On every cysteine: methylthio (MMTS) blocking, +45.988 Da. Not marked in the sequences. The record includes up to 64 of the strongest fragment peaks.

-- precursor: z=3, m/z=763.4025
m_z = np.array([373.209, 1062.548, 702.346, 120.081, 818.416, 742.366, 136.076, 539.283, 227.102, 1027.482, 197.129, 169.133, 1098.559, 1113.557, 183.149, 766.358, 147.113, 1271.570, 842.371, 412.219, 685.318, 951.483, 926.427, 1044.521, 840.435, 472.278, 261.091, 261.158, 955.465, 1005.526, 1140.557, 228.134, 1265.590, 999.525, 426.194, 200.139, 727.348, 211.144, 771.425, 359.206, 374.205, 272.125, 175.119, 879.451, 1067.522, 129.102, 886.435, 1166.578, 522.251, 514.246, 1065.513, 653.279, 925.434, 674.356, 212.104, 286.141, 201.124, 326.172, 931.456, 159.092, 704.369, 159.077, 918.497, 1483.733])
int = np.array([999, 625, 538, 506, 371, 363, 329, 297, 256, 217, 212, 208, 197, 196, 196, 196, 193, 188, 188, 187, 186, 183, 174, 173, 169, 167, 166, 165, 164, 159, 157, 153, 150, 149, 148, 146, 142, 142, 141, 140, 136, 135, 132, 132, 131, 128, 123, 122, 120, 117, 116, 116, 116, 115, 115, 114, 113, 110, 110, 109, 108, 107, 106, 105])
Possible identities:
#1 NPDVLYPSLNIGSFDLAVPEK [99%]
Modified residues: none | Precursor error: +5.3 ppm | Matched intensity: 54% | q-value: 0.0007 | From protein: Alpha-1,3/1,6-mannosyltransferase ALG2 (Alg2, A6KJG8) | Position in protein: 195-215 | Organism: Rattus norvegicus | Order not shown by the fragments: N1-P2, D3-L5, P7-S8, D15-A17, P19-E20
Ions assigned: 373.209: y3, 1062.548: y10, 702.346: b6, 120.081: Imm-F, 136.076: Imm-Y, 539.283: b5, 227.102: int(PE), 197.129: int(VP), 169.133: int(VP-CO), 1113.557: b10, 147.113: y1, 412.219: int(PSLN), 685.318: b6-NH3, 472.278: y4, 1005.526: y9, 228.134: int(LN), 999.525: b9, 200.139: int(LN-CO), 771.425: y7, 374.205: int(LYP), 129.102: y1-H2O, 886.435: b8, 522.251: b5-NH3, 674.356: a6, 212.104: b2, 201.124: int(SL), 326.172: int(VPE), 918.497: y8

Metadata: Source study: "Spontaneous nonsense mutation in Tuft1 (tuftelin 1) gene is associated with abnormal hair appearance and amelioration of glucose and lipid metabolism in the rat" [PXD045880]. Source organism: Rattus norvegicus. The digestion used trypsin. The instrument in this experiment was Orbitrap Exploris 480; ions were fragmented by HCD.